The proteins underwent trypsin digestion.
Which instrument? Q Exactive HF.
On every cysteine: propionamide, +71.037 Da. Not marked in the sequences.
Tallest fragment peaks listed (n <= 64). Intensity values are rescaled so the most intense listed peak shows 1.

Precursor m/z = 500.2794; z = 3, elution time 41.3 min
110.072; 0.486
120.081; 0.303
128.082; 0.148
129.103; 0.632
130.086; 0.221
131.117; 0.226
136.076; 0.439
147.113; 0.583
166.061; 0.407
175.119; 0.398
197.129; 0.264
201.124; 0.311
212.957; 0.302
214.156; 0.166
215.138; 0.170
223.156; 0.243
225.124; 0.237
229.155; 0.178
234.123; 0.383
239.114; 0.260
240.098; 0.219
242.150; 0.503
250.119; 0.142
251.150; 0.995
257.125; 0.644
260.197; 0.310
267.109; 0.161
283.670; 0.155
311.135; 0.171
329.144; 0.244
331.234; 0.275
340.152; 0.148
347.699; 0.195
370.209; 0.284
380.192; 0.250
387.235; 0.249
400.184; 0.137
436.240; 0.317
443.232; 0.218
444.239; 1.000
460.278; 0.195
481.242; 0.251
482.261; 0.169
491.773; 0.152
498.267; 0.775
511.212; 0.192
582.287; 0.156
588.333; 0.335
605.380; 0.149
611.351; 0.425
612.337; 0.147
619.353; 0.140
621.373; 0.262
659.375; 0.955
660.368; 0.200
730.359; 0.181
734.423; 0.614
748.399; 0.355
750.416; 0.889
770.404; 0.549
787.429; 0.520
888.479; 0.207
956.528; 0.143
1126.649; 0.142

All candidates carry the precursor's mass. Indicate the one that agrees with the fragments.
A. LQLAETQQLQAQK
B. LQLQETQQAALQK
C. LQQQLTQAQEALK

Candidate C: LQQQLTQAQEALK.

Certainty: 0.99
Interpreted peaks: 147.113 [y1]; 260.197 [y2]; 331.234 [y3]; 460.278 [y4]; 588.333 [y5]; 659.375 [y6]; 787.429 [y7]; 888.479 [y8]; 242.150 [b2]; 370.209 [b3]; 498.267 [b4]; 611.351 [b5]; 129.103 [y1-18]; 130.086 [y1-17]; 770.404 [y7-17]; 225.124 [b2-17]; 481.242 [b4-17]; 214.156 [a2]; 311.135 [AQE-18 internal]; 329.144 [AQE internal]; 400.184 [AQEA internal]